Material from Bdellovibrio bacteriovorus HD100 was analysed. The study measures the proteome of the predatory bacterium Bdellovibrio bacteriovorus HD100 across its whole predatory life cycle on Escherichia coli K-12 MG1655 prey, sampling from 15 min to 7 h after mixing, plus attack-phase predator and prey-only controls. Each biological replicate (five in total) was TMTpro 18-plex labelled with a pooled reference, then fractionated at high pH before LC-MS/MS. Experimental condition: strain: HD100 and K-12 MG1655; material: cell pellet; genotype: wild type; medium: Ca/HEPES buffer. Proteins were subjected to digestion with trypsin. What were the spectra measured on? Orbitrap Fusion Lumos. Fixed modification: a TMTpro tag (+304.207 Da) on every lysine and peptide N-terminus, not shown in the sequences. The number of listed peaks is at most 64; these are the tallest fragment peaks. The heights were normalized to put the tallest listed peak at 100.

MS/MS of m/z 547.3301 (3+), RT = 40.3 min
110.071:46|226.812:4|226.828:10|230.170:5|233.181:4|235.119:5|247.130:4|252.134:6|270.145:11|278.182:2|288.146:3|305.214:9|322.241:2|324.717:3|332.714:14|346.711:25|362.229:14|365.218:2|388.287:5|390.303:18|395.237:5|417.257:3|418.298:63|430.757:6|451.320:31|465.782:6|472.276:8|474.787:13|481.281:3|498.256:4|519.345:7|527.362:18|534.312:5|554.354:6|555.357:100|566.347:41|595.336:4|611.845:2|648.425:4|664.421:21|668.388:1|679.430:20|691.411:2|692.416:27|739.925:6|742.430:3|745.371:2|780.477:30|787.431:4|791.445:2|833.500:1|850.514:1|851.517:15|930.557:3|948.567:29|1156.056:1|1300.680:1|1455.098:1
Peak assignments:
* 110.07 = Imm-H
* 235.12 = int. HP
* 252.13 = int. PAT-H2O
* 270.15 = int. PAT
* 278.18 = b2 2+
* 305.21 = cleaved tag
* 346.71 = b3 2+
* 390.30 = a1
* 395.24 = b4 2+
* 417.26 = y5-H2O 2+
* 418.30 = b1
* 430.76 = b5 2+
* 451.32 = y1
* 465.78 = y6-H2O 2+
* 472.28 = b6-H2O 2+
* 474.79 = y6 2+
* 481.28 = b6 2+
* 498.26 = int. PATLD
* 527.36 = a2
* 534.31 = y7-H2O 2+
* 555.36 = b2
* 566.35 = y2
* 595.34 = b8 2+
* 611.85 = y8 2+
* 664.42 = a3
* 679.43 = y3
* 692.42 = b3
* 780.48 = y4
* 833.50 = y5-H2O
* 851.52 = y5
* 930.56 = y6-H2O
* 948.57 = y6
Interpretation: IHHPATLDK (prob. 0.99)
PTMs: only the fixed ones
Calculated mass: 1638.9703 Da
Mass error: -1.1 ppm
Intensity explained: 84%
Bond coverage: 8 of 8
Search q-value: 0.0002
Protein: Aminoglycoside phosphotransferase domain-containing protein (Bd0154, Q6MRD4)
Protein positions: 131-139
Observed mass: 1638.968 Da
Residues whose order the peaks leave open: none